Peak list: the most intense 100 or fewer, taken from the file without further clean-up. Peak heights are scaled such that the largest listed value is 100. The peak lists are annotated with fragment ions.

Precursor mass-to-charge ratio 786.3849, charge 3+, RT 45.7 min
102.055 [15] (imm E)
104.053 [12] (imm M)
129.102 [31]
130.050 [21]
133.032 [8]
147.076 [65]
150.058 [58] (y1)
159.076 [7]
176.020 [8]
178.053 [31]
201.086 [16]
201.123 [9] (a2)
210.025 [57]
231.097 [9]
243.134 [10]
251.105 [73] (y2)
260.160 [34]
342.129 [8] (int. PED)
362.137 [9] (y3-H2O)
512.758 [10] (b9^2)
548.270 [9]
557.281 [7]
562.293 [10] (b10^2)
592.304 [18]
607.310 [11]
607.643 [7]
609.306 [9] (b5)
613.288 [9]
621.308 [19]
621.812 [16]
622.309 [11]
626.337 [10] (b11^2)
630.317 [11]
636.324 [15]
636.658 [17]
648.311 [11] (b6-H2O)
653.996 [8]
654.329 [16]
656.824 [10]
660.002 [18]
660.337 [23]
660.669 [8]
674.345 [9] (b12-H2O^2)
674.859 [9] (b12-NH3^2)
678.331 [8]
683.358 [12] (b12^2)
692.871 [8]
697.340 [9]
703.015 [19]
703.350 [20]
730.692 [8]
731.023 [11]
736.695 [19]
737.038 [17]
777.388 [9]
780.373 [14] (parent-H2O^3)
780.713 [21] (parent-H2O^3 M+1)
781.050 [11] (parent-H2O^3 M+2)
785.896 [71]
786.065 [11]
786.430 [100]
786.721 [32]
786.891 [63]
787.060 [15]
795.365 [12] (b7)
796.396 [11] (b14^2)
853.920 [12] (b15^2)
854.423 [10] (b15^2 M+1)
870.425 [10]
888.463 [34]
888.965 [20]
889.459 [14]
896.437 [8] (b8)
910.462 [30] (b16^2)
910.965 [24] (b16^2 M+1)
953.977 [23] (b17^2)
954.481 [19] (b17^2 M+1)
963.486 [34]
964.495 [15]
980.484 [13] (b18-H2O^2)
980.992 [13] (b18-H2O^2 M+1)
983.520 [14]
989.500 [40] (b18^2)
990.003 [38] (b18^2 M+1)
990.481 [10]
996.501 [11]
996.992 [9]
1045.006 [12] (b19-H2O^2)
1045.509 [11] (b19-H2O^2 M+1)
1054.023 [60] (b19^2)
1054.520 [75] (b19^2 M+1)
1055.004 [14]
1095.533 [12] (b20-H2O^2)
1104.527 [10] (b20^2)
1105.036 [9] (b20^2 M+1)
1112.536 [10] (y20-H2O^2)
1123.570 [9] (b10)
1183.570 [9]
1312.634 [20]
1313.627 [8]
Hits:
* DLRSHGETKVKNPEDLSAETM, secure, 99%
Elemental formula: C97H161N29O37S
Matched intensity: 40%
Bond coverage: 14 of 20
Protein: Protein phosphatase methylesterase 1 (PPME1, Q9Y570)
Protein positions: 111-131
Observed mass: 2356.133 Da
Peptide ends: one end was not made by the enzyme

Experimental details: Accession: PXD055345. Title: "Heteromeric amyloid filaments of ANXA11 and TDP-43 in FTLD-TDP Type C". Sampled organism(s): Homo sapiens. Conditions of this sample: material: prefrontal cortex, sarkosyl-insoluble filament extract; clinical group: FTLD-TDP type C; extract: sarkosyl-insoluble, chymotrypsin digest; fraction: 2. Digestion: chymotrypsin. MS/MS on Q Exactive Plus, fragmentation by HCD.